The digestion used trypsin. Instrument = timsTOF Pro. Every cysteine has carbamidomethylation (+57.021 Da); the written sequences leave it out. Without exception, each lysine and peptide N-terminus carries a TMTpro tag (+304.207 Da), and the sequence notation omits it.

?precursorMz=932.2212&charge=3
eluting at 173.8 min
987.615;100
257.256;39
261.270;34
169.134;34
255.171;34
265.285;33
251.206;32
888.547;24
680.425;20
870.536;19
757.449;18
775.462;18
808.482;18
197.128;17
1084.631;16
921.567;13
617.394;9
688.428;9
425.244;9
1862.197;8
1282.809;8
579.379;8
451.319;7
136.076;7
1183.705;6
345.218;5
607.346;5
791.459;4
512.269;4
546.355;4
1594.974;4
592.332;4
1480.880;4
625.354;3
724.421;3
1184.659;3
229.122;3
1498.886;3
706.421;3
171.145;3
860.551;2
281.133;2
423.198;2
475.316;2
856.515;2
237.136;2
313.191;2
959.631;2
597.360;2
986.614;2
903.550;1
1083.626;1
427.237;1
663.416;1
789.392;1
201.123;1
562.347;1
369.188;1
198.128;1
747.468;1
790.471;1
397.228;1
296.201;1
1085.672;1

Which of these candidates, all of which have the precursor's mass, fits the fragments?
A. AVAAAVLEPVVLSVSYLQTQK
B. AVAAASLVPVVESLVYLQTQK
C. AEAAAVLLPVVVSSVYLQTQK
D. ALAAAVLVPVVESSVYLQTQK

Option B.

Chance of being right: 99%
Peak assignments:
- immonium Y, 136.08
- int VP-CO, 169.13
- int VP, 197.13
- int SL, 201.12
- y1, 451.32
- b2, 475.32
- int PVVES, 512.27
- b3, 546.36
- y2-NH3, 562.35
- y2, 579.38
- b4, 617.39
- int PVVESL, 625.35
- y3, 680.43
- b5, 688.43
- a6, 747.47
- b6-H2O, 757.45
- b6, 775.46
- y4-H2O, 790.47
- y4-NH3, 791.46
- y4, 808.48
- a7, 860.55
- b7-H2O, 870.54
- b7, 888.55
- y5-H2O, 903.55
- y5, 921.57
- b8, 987.62
- y6, 1084.63
- y7, 1183.71
- b11, 1282.81
- b13-H2O, 1480.88
- b13, 1498.89